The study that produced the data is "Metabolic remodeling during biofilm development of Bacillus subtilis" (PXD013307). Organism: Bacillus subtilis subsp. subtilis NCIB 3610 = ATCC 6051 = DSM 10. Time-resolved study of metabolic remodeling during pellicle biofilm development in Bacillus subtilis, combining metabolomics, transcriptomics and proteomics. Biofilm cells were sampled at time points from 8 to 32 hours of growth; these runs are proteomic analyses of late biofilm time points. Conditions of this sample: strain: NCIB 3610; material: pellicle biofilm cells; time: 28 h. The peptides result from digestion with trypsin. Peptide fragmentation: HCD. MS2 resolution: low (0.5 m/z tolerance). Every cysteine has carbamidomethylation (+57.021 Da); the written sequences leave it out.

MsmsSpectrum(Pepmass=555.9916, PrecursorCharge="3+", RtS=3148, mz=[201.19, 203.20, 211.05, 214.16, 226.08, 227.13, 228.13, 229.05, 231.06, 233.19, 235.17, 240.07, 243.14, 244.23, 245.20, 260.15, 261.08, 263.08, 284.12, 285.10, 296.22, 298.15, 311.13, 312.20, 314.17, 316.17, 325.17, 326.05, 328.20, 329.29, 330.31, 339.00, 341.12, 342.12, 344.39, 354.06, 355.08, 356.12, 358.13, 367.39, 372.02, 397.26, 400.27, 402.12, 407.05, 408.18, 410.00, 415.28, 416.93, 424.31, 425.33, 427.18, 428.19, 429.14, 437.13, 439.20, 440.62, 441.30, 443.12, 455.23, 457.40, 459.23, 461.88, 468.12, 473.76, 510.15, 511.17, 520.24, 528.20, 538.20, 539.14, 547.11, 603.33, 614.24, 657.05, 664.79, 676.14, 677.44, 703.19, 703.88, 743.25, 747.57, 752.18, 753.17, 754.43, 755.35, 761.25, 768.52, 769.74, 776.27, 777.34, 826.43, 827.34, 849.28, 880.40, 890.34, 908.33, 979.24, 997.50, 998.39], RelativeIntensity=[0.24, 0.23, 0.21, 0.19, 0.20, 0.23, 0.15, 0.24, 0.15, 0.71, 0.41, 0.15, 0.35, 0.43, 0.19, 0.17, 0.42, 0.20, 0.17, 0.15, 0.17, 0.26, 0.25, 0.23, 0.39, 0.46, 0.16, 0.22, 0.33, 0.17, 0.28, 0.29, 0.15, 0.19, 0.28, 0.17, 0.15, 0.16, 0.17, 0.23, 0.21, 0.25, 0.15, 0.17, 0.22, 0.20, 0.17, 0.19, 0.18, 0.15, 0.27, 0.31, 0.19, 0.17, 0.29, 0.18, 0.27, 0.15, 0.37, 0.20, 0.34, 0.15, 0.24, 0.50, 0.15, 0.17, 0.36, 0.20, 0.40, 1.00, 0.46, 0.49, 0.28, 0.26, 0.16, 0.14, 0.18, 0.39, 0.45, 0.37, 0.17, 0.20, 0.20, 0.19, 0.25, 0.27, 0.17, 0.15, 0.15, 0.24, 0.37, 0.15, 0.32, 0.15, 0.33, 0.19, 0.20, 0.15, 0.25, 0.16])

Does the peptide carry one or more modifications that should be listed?
Modifications to report: none.

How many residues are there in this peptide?
15 residues long.

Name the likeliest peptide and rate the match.
LFSILLVHEPDAALK
Assignment confidence: near certain

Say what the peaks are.
233.19 [a2] | 243.14 [b2-18 or y2-17] | 260.15 [y2] | 261.08 [b2] | 402.12 [y4] | 547.11 [y10^2] | 603.33 [y11^2] | 614.24 [y6] | 703.88 [b13^2 or y13^2] | 743.25 [y7] | 777.34 [y14^2] | 880.40 [y8]

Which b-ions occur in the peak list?
b2.

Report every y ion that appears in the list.
y2, y4, y6, y7, y8, y10, y11 and y14.

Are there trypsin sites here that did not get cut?
It has none.